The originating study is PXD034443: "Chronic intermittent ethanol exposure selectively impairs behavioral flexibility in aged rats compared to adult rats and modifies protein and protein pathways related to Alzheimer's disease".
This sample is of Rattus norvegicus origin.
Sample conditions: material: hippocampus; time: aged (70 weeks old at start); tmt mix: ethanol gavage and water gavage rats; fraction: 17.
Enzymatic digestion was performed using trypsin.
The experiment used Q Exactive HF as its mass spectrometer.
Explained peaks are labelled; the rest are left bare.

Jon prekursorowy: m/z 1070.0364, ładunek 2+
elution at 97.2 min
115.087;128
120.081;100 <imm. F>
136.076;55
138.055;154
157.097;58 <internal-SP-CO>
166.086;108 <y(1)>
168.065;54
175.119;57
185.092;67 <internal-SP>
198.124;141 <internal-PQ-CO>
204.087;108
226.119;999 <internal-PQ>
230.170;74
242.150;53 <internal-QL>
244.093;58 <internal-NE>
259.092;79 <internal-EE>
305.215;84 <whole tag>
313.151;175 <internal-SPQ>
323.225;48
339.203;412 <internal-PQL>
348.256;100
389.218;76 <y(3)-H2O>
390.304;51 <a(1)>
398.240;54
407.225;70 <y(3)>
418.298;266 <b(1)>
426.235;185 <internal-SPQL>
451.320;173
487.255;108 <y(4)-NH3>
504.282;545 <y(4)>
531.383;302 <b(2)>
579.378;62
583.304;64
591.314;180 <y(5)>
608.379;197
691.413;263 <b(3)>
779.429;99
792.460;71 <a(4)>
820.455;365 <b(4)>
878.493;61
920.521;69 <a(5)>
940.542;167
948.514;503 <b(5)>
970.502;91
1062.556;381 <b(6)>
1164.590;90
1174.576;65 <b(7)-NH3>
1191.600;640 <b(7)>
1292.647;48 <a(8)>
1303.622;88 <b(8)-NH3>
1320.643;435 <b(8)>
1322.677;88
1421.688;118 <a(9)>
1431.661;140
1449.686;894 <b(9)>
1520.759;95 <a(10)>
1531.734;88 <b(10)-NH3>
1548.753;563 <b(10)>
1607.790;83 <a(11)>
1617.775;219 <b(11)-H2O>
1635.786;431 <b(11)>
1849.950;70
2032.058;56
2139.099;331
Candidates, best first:
1) [TMTpro]-LLC[Carbamidomethyl]EQNEEEVSPQLF [99%]
Modifications: a TMTpro tag on the N-terminus and carbamidomethylation on C3 | Chemical formula: C87[13C]7H148N20[15N]2O32S | Share of listed intensity explained: 79% | Termini: one end was not made by the enzyme | Residues whose order the peaks leave open: Q13-L14